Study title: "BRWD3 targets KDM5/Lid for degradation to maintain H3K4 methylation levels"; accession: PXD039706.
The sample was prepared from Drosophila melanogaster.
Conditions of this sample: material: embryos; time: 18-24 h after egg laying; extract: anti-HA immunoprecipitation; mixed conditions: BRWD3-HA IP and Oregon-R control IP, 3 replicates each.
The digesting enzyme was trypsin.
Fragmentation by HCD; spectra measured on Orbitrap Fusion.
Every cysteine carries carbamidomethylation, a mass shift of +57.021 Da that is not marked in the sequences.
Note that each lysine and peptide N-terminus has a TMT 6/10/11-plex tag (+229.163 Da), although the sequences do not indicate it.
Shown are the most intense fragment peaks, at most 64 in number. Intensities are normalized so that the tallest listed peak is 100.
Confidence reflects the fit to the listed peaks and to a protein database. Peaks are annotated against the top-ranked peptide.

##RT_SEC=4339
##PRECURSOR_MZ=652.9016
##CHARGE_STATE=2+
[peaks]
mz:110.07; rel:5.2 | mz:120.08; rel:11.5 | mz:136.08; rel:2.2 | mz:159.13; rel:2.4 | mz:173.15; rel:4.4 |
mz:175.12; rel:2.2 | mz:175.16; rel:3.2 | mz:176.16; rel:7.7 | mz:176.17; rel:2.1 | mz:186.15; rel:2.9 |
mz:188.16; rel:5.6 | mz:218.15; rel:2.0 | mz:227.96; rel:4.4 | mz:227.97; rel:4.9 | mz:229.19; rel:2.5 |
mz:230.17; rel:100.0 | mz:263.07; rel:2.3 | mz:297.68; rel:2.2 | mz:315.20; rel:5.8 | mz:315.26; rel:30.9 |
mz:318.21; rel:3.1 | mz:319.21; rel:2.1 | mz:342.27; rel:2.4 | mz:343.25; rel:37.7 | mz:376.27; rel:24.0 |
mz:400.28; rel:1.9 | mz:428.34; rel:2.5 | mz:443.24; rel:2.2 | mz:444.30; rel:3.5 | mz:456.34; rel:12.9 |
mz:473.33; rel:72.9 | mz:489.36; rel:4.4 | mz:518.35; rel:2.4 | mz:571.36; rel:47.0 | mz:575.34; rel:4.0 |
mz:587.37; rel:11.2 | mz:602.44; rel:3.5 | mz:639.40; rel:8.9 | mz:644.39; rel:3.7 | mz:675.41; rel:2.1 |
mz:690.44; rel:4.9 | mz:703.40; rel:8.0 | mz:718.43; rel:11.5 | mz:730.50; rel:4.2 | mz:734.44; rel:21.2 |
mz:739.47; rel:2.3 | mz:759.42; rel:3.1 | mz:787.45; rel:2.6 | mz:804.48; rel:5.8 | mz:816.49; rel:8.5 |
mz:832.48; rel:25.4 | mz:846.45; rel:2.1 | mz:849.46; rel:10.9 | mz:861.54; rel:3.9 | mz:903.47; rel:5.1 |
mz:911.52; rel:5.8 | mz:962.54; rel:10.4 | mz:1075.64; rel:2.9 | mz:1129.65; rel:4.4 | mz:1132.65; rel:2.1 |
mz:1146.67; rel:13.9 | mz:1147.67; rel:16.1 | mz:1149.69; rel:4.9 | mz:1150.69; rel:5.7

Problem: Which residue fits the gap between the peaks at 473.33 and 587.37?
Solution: A residue mass of 114.04, that of asparagine (N), matches the observed gap of 114.04.

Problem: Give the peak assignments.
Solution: y1 376.27 | y2 473.33 | y3 587.37 | y4 734.44 | y5 849.46 | y6 962.54 | b1 343.25 | b2 456.34 | b3 571.36 | b4 718.43 | b5 832.48 | b6-H2O 911.52 | a1 315.26 | a2 428.34 | a4 690.44 | a5 804.48 | prec-NH3(2+) 644.39 | imm(F) 120.08 | whole tag 230.17

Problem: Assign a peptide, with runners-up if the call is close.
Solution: ILDFNPK
ID confidence: 99%